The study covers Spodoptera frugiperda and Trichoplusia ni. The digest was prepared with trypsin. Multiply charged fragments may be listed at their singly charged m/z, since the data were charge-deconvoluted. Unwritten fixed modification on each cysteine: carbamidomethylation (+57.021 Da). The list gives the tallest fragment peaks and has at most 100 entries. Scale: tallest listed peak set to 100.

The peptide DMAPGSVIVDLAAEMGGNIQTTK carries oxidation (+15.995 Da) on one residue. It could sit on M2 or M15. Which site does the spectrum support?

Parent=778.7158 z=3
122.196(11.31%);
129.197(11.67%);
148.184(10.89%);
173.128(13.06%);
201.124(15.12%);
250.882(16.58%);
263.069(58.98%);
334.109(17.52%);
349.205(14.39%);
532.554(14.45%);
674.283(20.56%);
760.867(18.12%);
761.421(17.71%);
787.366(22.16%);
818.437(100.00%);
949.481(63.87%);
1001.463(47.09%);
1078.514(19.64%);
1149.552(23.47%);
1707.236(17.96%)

The site that agrees with b2 at 263.069, y9 at 949.481 and b10 at 1001.463 is M2 and not M15. The position is M2, as in DM(ox)APGSVIVDLAAEMGGNIQTTK.

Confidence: secure, 99%
Ions assigned: 349.205 (y3), 761.421 (y7), 818.437 (y8), 949.481 (y9), 1078.514 (y10), 1149.552 (y11), 263.069 (b2), 334.109 (b3), 674.283 (b7), 787.366 (b8), 1001.463 (b10)